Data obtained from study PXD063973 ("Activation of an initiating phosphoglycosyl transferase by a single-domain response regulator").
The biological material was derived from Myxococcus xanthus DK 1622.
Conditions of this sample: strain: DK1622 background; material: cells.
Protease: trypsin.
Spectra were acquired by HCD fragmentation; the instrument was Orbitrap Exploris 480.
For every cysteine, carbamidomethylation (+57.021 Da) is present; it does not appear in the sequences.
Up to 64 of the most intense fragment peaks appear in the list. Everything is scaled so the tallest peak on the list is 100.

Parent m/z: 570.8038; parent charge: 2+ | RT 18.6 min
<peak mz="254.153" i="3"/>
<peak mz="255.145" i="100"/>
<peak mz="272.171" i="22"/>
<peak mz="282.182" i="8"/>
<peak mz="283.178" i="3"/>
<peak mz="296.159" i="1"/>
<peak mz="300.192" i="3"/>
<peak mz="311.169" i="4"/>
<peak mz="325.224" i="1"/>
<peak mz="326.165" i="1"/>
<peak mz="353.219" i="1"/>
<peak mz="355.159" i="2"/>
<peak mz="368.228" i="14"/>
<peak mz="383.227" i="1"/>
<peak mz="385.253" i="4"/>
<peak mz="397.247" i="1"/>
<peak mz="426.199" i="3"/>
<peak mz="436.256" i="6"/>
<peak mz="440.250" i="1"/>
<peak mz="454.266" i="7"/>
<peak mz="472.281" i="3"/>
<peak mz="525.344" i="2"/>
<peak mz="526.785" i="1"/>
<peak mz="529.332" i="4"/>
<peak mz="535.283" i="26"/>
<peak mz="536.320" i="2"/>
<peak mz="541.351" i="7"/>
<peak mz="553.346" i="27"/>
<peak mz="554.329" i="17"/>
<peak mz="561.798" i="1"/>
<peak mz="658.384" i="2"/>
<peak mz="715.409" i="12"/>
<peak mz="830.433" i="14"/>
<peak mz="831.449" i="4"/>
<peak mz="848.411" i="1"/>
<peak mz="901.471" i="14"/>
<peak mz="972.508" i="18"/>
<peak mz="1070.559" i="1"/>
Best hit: APAADGGEALLR
Match confidence: 0.99
Also possible: n/a
PTMs: none
Calculated monoisotopic mass: 1139.5935 Da
Mass error: -0.4 ppm
Share of listed intensity explained: 29%
Bonds covered: 6 of 11
Neutral mass: 1139.593 Da
Peak annotations: 658.384 [y6]; 715.409 [y7]; 830.433 [y8]; 901.471 [y9]; 972.508 [y10]; 535.283 [y11++]; 311.169 [b4]; 426.199 [b5]; 283.178 [a4]; 561.798 [precursor-H2O++]; 355.159 [int. PAAD]